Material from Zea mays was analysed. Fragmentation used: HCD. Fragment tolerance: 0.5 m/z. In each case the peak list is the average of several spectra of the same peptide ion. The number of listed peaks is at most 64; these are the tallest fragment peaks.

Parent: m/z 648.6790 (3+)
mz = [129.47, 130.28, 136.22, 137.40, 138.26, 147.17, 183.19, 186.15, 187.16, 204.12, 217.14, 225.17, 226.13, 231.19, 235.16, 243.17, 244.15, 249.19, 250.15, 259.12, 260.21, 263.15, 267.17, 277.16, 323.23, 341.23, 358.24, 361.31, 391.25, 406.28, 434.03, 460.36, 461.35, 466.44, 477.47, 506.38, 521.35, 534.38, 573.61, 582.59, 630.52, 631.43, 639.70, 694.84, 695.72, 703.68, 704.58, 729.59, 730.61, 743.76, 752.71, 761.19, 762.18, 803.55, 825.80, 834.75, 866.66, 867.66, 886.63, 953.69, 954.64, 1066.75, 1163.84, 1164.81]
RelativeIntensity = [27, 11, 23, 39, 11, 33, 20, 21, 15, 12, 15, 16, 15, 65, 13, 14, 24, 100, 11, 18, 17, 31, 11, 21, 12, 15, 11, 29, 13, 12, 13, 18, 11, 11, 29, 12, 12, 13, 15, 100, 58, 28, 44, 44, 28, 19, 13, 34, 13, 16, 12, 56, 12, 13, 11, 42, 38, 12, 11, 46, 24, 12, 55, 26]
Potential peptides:
  EFFDQNPLSHVGLVTIK, probability 0.99
Formula: C90H138N22O26; Bonds covered: 13 of 16; Residues whose order the peaks leave open: E1-F2, G12-L13, T15-I16
Identified fragments: 147.17 [y1]; 249.19 [a2]; 259.12 [b2-H2O]; 277.16 [b2]; 361.31 [y3]; 406.28 [b3-H2O]; 434.03 [y8 2+]; 460.36 [y4]; 477.47 [y9 2+]; 521.35 [b4-H2O]; 573.61 [y5 or y11-H2O 2+]; 582.59 [y11 2+]; 630.52 [y6]; 631.43 [y6 M+1]; 639.70 [y12 2+]; 703.68 [y13 2+]; 729.59 [y7]; 730.61 [y7 M+1]; 761.19 [y14 2+]; 834.75 [y15 2+]; 866.66 [y8]; 867.66 [y8 M+1]; 953.69 [y9]; 954.64 [y9 M+1]; 1066.75 [y10]; 1163.84 [y11]; 1164.81 [y11 M+1]